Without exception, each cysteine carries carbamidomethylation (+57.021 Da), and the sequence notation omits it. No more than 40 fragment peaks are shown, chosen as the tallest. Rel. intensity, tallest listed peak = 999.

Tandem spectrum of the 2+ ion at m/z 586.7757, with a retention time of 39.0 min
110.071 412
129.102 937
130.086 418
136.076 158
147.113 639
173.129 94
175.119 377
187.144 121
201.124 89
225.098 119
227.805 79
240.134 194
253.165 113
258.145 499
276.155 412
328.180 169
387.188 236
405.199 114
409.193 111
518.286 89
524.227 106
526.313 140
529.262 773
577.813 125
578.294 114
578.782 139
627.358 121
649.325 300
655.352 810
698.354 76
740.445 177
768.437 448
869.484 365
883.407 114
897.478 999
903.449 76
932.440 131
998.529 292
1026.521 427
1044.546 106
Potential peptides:
- DHRDPVYDR: 98%
PTMs: none; Chemical formula: C49H73N17O17; Calculated monoisotopic mass: 1171.5370 Da; Explained intensity: 22%; Bonds covered: 5 of 8; Source protein: Nuclear receptor coactivator 5 (Ncoa5, Q91W39); Location: 101-109
Annotation:
* 175.119 = y1
* 649.325 = y5
* 529.262 = y8++
* 409.193 = b3
* 524.227 = b4
* 883.407 = b7
* 225.098 = a2
* 110.071 = Imm-H
* 136.076 = Imm-Y
Further peaks fit a co-eluting peptide: IRQQEIEEK (2+), giving y1 147.113, y2 276.155, y3 405.199, b4 526.313, b5 655.352, b6 768.437, b7 897.478, b8 1026.521

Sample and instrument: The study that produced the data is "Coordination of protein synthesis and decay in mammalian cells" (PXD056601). The sample originates from Mus musculus. Enzymatic digestion was performed using trypsin. The instrument was Orbitrap Exploris 480, and the fragmentation method was HCD.